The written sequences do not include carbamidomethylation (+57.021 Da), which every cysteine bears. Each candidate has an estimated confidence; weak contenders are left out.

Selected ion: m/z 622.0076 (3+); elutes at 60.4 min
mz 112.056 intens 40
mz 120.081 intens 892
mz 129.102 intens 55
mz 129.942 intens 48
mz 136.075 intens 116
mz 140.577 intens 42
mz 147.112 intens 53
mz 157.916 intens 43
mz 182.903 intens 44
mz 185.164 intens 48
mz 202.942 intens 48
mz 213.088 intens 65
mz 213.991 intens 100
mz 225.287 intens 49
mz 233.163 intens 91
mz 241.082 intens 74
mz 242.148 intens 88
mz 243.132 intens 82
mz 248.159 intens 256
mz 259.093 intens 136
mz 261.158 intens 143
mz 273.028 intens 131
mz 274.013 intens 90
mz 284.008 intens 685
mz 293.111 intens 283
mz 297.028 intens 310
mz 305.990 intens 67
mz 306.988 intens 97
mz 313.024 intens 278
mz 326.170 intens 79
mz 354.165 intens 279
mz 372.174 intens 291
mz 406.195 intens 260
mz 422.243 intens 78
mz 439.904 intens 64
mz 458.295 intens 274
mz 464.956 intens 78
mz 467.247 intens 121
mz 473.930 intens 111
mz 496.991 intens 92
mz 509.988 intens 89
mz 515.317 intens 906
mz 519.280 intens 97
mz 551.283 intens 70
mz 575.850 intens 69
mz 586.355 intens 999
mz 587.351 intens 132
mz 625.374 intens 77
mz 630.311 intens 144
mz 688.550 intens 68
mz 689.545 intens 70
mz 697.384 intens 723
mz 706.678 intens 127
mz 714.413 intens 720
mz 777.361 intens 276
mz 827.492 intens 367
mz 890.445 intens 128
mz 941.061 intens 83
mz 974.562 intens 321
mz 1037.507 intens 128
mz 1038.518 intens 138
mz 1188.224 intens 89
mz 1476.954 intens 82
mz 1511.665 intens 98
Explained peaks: y(6) (586.355), y(5) (515.317), immonium F (120.081), y(7)-NH3 (697.384), y(7) (714.413), y(8) (827.492), y(9) (974.562), b(3) (372.174), internal YE (293.111), b(3)-H2O (354.165), b(6) (777.361), y(4) (458.295), internal LYE (406.195), y(2) (248.159), b(5)-H2O (630.311), internal LF (261.158), b(8) isotope (1038.518), b(2) (259.093), b(7) (890.445), b(8) (1037.507), b(4)-H2O (467.247), immonium Y (136.075), internal EILY (519.280), internal LF-CO (233.163), internal LQ (242.148), internal EI (243.132), b(2)-H2O (241.082), y(1)-H2O (129.102), y(1) (147.112)
Peptide matches: {"EEILYELFLQAGPLTK": "confident, 99%"}
Chemical formula: C88H138N18O26; Precursor error: -1.1 ppm; Cleavages seen: 11 of 15; Source protein: Splicing regulator RBM11 (RBM11, P57052); Location: 23-38; Precursor neutral mass: 1863.001 Da; Order taken from the database: L4-E6, P13-L14

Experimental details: The biological source of the sample is Homo sapiens. The peptides result from digestion with trypsin. Fragmentation mode: HCD.